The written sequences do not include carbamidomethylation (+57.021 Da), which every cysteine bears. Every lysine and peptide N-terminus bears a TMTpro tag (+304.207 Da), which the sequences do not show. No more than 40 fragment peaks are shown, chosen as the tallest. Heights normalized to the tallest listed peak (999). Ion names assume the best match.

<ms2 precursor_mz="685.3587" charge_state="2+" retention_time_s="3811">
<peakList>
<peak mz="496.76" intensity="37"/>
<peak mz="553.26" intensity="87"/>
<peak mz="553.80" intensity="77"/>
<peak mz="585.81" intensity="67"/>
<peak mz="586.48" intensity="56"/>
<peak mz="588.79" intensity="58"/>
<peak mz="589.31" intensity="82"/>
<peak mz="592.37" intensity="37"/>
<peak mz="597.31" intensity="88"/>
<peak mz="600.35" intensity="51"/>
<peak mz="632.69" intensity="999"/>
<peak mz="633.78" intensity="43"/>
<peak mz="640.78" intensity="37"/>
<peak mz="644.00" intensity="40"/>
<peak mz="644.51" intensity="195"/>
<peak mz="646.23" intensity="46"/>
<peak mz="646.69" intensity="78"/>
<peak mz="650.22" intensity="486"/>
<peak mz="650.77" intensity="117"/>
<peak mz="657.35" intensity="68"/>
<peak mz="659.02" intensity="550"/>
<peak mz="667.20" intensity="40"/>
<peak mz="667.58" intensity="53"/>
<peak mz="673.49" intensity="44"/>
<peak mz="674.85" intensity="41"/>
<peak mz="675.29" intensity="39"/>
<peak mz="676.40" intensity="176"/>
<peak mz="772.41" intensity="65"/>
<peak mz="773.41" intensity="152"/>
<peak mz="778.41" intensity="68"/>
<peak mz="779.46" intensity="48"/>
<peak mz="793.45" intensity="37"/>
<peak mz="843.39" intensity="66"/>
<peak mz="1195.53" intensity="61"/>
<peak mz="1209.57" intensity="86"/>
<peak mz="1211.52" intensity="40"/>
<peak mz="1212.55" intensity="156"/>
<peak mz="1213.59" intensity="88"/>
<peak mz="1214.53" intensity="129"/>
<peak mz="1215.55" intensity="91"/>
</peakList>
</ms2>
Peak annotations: 773.41 [y6] | 597.31 [b2] | 793.45 [b4] | 1195.53 [b7]
What it could be: {"YEPVSWER": 0.95}
Modified residues: only the fixed ones; Molecular formula: C57[13C]7H93N13[15N]2O18; Error: +2.2 ppm; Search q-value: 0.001; Protein match: Formate dehydrogenase oxidoreductase protein (KY5_1960, A0A291Q608); Order taken from the database: Y1-E2, P3-V4, S5-E7

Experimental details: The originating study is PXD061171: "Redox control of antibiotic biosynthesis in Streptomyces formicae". Species: Streptomyces formicae. Recorded for this sample: material: whole-cell biomass; medium: SFM agar; time: 5 days growth. Proteins were proteolysed with trypsin. Tandem mass spectra were obtained on Orbitrap Eclipse by means of CID fragmentation. Fragments were measured at unit resolution, so match them within 0.5 m/z.